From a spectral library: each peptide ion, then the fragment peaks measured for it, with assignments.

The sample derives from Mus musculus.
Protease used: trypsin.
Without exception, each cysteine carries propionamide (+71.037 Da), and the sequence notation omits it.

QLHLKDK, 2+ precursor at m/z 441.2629
mz:70.066 int:62
mz:71.868 int:50
mz:84.045 int:60 (imm(Q-NH3))
mz:84.081 int:779 (imm(K-NH3))
mz:86.097 int:79 (imm(L/I))
mz:101.071 int:130 (a1)
mz:101.107 int:102 (imm(K))
mz:110.071 int:576 (imm(H))
mz:129.102 int:1000 (y1-H2O)
mz:130.086 int:323 (y1-NH3)
mz:147.113 int:585 (y1)
mz:175.119 int:75
mz:196.144 int:371
mz:197.128 int:303
mz:213.268 int:51
mz:214.154 int:350 (a2)
mz:223.155 int:63 (internal-LH-CO)
mz:224.139 int:357 (b2-H2O)
mz:225.122 int:62 (b2-NH3)
mz:226.118 int:140
mz:242.150 int:68 (b2)
mz:242.184 int:76 (internal-LK)
mz:244.129 int:178 (y2-H2O)
mz:251.149 int:260 (internal-LH)
mz:262.138 int:506 (y2)
mz:311.686 int:216 (y5-H2O++)
mz:320.694 int:248 (y5++)
mz:334.185 int:101
mz:361.197 int:198 (b3-H2O)
mz:362.181 int:626 (b3-NH3)
mz:372.220 int:76 (y3-H2O)
mz:379.206 int:139 (b3)
mz:390.234 int:342 (y3)
mz:414.746 int:57
mz:416.757 int:54
mz:423.251 int:204
mz:423.745 int:281
mz:424.237 int:95
mz:432.259 int:635 (parent-H2O++)
mz:432.752 int:712 (parent-NH3++)
mz:447.271 int:72
mz:474.283 int:73 (b4-H2O)
mz:475.266 int:151 (b4-NH3)
mz:476.260 int:85
mz:494.272 int:62 (internal-HLKD)
mz:503.318 int:345 (y4)
mz:512.284 int:65
mz:640.376 int:298 (y5)
mz:642.264 int:62
mz:716.613 int:57
mz:718.396 int:80
mz:736.400 int:105
P(correct): 99%

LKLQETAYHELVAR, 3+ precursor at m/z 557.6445
mz:120.081 int:53
mz:129.091 int:74
mz:129.102 int:1000
mz:131.117 int:86
mz:136.075 int:94 (imm(Y))
mz:136.323 int:43
mz:147.112 int:77
mz:153.066 int:65
mz:157.726 int:46
mz:170.091 int:62
mz:171.076 int:552
mz:175.118 int:101 (y1)
mz:192.068 int:198
mz:196.015 int:55
mz:209.796 int:73
mz:219.079 int:438
mz:224.040 int:84
mz:233.128 int:270
mz:234.144 int:78
mz:242.149 int:126
mz:242.185 int:111 (b2)
mz:261.123 int:120
mz:275.327 int:47
mz:288.202 int:45
mz:301.041 int:62
mz:303.311 int:47
mz:345.222 int:62 (y3)
mz:362.706 int:111 (y6++)
mz:389.179 int:164
mz:433.722 int:543
mz:458.306 int:96 (y4)
mz:478.266 int:438
mz:519.948 int:87 (y13+++)
mz:587.345 int:176 (y5)
mz:589.297 int:137
mz:594.800 int:86 (y10++)
mz:606.316 int:69
mz:650.315 int:145 (y11-NH3++)
mz:715.377 int:219 (y12++)
mz:724.404 int:150 (y6)
mz:769.389 int:221
mz:866.437 int:302
mz:887.469 int:132 (y7)
mz:958.494 int:89 (y8)
mz:1059.540 int:129 (y9)
mz:1188.588 int:137 (y10)
P(correct): 99%